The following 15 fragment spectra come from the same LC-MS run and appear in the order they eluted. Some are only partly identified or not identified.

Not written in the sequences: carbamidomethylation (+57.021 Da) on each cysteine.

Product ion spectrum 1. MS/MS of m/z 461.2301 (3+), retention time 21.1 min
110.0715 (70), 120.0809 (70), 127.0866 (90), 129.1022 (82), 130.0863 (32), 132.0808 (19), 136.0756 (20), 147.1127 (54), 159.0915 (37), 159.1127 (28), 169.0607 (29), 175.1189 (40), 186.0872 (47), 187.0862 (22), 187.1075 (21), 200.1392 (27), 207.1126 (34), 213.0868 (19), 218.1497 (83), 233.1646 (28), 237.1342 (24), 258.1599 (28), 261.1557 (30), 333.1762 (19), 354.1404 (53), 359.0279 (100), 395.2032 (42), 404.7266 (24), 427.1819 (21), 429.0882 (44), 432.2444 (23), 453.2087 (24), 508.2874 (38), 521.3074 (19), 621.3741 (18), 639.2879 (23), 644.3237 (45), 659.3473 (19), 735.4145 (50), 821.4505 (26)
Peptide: unknown

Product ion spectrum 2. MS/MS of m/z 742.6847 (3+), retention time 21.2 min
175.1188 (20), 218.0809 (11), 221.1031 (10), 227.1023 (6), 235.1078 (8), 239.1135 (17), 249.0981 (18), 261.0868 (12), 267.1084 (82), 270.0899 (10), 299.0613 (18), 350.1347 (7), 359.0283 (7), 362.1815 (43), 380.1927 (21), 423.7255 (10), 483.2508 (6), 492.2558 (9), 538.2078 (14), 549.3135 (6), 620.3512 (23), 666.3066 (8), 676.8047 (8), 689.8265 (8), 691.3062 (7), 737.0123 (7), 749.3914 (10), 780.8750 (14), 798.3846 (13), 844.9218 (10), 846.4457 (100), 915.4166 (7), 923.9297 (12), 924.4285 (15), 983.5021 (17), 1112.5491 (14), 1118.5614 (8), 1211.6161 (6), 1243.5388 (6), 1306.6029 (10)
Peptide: none found

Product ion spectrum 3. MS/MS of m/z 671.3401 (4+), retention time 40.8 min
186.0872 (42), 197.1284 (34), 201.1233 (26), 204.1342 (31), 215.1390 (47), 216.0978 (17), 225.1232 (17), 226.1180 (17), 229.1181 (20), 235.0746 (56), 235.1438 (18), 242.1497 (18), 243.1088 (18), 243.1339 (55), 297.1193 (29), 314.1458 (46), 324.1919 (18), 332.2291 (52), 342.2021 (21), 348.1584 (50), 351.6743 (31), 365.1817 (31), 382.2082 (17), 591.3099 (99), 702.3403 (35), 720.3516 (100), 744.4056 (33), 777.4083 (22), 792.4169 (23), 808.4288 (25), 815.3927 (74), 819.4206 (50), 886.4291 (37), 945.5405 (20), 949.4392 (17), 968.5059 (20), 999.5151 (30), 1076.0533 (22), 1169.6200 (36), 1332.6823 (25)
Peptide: no reliable match

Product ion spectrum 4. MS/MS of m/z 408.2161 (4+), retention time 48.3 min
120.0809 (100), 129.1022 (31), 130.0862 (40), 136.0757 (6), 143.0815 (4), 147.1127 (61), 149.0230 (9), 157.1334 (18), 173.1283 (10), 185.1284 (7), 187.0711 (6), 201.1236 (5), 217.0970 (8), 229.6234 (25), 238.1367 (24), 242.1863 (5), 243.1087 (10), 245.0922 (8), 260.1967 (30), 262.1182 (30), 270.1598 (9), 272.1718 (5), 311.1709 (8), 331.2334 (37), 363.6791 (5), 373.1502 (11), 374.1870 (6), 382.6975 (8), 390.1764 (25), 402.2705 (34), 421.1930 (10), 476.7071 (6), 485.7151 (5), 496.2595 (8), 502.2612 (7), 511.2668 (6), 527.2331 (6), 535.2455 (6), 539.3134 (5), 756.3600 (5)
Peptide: QPQLDMAHAVHAAIK
ID confidence: 75%
Runners-up: none close
Fragment ions: 147.1127 y1 | 130.0862 y1-17 | 331.2334 y3 | 402.2705 y4 | 129.1022 y1-18 | 260.1967 y2 | 242.1863 y2-18

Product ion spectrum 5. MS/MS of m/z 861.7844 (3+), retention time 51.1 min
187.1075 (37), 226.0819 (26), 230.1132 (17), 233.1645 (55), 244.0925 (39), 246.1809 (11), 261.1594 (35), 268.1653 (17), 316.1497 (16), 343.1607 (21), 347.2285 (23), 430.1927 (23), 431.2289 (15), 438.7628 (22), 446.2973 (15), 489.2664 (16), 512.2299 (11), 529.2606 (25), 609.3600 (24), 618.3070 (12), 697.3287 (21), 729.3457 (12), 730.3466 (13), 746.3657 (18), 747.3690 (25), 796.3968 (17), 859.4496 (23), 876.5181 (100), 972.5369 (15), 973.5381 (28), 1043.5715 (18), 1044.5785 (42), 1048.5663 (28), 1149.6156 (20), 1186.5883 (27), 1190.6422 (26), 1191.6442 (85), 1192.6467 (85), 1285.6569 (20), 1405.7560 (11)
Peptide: no confident match

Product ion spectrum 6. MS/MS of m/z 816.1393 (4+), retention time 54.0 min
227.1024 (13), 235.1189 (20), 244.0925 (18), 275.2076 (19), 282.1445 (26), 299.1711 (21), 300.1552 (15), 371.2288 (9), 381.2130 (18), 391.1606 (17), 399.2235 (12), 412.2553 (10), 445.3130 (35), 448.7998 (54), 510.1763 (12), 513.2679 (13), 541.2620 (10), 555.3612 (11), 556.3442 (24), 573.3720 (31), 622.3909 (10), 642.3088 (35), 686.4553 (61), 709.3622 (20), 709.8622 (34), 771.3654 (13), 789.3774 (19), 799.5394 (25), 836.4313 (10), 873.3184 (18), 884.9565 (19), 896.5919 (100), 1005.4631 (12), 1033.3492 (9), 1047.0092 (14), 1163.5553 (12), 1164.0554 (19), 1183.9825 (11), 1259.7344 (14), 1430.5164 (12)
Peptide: no confident match

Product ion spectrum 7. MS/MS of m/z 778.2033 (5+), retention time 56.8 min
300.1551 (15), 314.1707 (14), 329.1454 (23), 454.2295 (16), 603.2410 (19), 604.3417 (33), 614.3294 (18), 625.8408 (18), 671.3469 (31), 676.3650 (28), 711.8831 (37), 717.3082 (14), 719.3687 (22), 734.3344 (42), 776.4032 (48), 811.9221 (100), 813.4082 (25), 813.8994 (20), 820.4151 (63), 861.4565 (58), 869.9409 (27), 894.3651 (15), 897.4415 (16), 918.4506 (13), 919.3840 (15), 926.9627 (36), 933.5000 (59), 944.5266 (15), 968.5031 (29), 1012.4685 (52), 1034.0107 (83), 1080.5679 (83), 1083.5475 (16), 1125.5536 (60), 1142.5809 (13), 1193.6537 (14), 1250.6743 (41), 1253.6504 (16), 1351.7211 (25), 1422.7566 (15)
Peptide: unknown

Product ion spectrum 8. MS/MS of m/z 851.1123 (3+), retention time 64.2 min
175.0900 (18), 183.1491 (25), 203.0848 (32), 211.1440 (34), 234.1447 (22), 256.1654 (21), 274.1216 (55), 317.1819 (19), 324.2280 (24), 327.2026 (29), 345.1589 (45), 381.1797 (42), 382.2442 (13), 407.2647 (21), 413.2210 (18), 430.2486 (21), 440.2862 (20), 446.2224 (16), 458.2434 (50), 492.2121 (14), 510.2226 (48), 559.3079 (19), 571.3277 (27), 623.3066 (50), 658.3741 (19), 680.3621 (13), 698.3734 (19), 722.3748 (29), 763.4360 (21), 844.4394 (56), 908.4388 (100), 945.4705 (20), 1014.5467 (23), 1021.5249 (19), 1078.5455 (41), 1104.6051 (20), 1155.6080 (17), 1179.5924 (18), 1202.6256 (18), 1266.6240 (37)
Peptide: none found
Several fragments fit a peptide of similar m/z: AM[+15.9949]AALLSGETPLLSTGLGEVLEM[+15.9949]SK (3+, m/z 850.78): 234.1447 y2 | 381.1797 y3 | 510.2226 y4 | 623.3066 y5 | 722.3748 y6 | 908.4388 y8 | 1021.5249 y9 | 1078.5455 y10 | 1179.5924 y11 | 1266.6240 y12

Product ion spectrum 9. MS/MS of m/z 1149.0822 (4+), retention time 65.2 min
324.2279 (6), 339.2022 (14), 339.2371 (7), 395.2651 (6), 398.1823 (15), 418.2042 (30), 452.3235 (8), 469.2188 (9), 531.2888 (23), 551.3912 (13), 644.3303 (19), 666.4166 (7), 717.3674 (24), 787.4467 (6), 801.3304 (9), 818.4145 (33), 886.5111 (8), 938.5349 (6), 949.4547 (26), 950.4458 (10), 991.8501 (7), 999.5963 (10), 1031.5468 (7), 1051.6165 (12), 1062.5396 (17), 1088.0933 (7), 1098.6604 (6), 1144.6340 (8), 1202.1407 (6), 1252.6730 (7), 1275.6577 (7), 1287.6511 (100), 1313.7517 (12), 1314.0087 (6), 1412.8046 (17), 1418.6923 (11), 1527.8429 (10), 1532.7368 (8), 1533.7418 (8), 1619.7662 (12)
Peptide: unknown

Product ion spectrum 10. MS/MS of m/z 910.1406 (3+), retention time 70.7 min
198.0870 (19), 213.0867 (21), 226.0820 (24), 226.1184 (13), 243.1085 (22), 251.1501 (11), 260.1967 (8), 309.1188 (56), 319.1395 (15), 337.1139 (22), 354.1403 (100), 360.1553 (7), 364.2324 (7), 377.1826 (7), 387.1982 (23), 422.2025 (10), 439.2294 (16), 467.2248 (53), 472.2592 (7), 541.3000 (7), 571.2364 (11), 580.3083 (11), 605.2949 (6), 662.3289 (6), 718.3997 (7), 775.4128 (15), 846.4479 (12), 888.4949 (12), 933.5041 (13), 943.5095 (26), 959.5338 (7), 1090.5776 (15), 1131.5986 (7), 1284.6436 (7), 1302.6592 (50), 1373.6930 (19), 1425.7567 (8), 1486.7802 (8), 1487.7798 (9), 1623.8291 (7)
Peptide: unassigned

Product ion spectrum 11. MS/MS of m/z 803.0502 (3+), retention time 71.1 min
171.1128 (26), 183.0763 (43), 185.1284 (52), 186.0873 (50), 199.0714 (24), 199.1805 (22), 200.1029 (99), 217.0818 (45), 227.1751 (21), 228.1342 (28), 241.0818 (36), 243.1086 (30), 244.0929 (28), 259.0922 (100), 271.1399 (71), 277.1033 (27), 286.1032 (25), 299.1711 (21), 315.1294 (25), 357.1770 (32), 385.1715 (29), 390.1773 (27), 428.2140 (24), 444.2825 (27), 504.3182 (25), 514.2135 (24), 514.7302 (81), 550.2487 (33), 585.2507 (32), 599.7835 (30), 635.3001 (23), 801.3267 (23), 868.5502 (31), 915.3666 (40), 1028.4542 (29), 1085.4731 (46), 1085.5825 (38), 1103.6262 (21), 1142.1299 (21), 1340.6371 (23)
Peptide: unknown

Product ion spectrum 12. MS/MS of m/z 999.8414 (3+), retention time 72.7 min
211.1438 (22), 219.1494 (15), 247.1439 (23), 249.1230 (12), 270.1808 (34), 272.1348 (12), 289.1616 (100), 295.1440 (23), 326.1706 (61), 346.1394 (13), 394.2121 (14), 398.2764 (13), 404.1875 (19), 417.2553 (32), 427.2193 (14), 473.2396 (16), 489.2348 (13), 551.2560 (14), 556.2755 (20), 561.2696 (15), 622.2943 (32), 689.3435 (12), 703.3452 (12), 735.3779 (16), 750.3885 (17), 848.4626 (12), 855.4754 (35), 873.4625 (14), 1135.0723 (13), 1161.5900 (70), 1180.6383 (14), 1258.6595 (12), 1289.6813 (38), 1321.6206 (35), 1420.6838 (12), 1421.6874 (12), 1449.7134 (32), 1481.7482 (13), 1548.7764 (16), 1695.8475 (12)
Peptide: no reliable match

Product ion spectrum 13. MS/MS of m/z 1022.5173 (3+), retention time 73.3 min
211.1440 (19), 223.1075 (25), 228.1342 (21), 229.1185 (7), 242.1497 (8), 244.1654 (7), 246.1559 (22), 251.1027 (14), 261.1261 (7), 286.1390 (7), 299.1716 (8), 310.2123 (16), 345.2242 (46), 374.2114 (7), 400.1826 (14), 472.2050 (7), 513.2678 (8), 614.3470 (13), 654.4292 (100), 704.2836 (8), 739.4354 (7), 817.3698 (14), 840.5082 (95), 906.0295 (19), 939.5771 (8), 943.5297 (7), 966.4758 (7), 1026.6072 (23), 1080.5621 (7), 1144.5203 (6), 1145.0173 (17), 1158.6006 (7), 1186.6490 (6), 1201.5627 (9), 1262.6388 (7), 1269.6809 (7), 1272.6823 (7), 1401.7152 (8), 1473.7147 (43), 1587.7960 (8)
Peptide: unassigned

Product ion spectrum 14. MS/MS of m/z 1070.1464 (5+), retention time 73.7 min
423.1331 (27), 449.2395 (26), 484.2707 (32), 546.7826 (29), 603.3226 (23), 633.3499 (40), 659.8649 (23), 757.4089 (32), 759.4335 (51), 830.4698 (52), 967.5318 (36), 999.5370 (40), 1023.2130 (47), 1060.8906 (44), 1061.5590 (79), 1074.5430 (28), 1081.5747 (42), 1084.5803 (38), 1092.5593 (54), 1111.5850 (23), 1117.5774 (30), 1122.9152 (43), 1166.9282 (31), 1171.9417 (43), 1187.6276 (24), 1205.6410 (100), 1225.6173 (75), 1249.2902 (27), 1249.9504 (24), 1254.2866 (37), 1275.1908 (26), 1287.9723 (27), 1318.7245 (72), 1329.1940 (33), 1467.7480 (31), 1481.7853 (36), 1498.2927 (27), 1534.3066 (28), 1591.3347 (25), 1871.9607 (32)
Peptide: unassigned

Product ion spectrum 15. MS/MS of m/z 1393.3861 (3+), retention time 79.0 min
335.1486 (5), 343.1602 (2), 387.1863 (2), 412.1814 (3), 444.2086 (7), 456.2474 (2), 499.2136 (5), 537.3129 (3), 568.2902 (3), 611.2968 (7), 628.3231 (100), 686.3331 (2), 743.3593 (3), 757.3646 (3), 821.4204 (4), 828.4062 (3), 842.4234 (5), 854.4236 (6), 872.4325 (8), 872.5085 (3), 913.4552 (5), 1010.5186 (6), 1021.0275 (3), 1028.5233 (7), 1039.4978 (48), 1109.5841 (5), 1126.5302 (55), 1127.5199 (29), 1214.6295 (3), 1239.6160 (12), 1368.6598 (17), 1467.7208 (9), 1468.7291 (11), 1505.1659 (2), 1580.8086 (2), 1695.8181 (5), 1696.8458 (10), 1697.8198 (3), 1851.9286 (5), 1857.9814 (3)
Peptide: no peptide assigned

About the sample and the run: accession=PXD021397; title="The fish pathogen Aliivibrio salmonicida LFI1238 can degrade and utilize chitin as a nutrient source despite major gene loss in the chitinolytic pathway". The specimen is from Aliivibrio salmonicida LFI1238. The study tests whether the fish pathogen Aliivibrio salmonicida LFI1238 can degrade and use chitin despite gene decay in its chitinolytic pathway. Proteomics was done on cultures grown on beta-chitin as the sole carbon source, split into supernatant, cell pellet and substrate-bound fractions, to detect the chitinase and lytic polysaccharide monooxygenases. Sample conditions: strain: LFI1238; medium: minimal medium with 1% beta-chitin as sole carbon source; time: mid-exponential phase. The proteins underwent trypsin digestion. Spectra were recorded on Q Exactive using HCD fragmentation.